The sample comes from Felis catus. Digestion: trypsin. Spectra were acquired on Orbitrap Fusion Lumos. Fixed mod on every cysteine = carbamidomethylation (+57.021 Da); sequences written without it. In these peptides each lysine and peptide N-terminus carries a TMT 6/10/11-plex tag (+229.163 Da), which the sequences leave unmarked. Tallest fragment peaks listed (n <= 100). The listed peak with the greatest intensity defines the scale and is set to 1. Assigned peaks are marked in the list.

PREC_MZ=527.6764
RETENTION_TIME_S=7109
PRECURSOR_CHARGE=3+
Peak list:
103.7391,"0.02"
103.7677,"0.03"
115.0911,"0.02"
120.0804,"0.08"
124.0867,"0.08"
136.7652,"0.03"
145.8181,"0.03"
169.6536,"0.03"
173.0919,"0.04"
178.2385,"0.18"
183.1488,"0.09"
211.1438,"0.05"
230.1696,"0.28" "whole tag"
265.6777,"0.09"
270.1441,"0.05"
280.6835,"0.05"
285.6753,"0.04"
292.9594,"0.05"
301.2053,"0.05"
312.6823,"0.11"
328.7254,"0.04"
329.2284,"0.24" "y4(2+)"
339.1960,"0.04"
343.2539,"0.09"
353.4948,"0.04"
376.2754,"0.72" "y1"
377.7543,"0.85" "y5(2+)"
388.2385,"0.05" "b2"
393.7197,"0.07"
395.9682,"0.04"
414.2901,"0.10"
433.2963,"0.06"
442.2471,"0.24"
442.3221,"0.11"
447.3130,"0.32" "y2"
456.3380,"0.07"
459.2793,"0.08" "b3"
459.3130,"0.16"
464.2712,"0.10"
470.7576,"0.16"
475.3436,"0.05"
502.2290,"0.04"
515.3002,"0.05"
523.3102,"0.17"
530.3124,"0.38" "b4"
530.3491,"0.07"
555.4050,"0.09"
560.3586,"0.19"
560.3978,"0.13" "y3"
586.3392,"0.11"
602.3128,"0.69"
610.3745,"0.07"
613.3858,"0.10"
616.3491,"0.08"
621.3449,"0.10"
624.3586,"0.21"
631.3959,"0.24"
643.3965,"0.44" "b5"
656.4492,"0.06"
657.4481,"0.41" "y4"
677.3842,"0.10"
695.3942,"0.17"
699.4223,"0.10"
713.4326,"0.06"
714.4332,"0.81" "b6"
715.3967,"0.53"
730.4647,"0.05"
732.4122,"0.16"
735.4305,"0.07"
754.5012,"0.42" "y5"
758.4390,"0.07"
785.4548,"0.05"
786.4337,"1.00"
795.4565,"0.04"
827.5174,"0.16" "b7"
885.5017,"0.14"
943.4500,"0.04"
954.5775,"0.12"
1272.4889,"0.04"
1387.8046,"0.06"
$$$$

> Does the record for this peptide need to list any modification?
None to report.

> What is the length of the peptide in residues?
Residue count: 12.

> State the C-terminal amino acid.
Lysine (K).

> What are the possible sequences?
SAAAIALPPIAK
Probability correct: 0.99
Also possible: none found

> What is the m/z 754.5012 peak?
mz=754.5012; ion=y5; description=the last 5 residues (PPIAK), charge 1+

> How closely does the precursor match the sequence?
Calculated m/z 527.6762 implies an error of +0.4 ppm.

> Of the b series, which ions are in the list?
b2, b3, b4, b5, b6 and b7.